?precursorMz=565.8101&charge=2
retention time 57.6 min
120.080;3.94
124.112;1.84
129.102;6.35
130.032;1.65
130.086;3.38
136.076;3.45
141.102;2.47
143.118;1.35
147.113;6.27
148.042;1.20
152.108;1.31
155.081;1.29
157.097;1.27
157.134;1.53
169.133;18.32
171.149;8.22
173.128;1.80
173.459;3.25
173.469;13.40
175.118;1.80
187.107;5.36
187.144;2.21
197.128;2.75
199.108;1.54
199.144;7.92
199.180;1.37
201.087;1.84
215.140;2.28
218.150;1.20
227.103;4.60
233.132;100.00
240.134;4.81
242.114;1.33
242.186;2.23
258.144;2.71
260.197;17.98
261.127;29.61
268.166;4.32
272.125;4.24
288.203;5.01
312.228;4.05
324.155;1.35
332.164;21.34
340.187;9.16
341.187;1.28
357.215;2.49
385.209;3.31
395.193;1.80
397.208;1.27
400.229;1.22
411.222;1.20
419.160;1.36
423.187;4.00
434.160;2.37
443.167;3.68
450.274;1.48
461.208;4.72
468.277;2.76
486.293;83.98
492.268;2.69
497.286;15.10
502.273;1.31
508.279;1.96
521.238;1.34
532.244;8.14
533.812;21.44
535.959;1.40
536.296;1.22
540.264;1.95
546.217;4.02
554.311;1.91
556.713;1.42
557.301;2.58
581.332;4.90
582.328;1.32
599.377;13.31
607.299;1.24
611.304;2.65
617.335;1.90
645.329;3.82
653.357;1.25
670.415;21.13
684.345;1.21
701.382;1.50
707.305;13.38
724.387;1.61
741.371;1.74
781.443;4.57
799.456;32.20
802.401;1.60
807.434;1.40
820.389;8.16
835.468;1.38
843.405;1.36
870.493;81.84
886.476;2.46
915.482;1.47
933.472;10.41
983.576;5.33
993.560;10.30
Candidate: M(+15.99)IAEAIPELK
Assignment confidence: very strong, 99%
Mass error: +0.3 ppm
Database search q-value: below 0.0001
Residues the ladder does not order: P7-E8
Ion assignments: y1-18 = 129.102, y1-17 = 130.086, y1 = 147.113, b2-64 = 197.128, int. PE-28 = 199.108, int. AE = 201.087, int. PE = 227.103, a2 = 233.132, y2-18 = 242.186, y2 = 260.197, b2 = 261.127, b3-64 = 268.166, int. AEA = 272.125, b3 = 332.164, int. IPE = 340.187, int. IAEA = 385.209, b4-64 = 397.208, y7^2 = 400.229, int. EAIP = 411.222, b4 = 461.208, y4-18 = 468.277, y4 = 486.293, b5 = 532.244, prec-64^2 = 533.812, prec-17^2 = 557.301, b6-64 = 581.332, y5 = 599.377, a6 = 617.335, b6 = 645.329, y6 = 670.415, y7-18 = 781.443, y7 = 799.456, y8 = 870.493, y9 = 983.576

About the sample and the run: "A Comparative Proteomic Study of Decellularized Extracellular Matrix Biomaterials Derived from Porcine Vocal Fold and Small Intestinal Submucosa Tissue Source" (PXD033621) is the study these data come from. Derived from Sus scrofa. The study compares the proteomes of decellularized extracellular matrix (dECM) biomaterials from two porcine tissue sources. Native vocal fold tissue, vocal fold dECM, and a commercial small intestinal submucosa dECM were each analysed in six runs. The peptides come from proteins digested with trypsin. The data come from Orbitrap Fusion.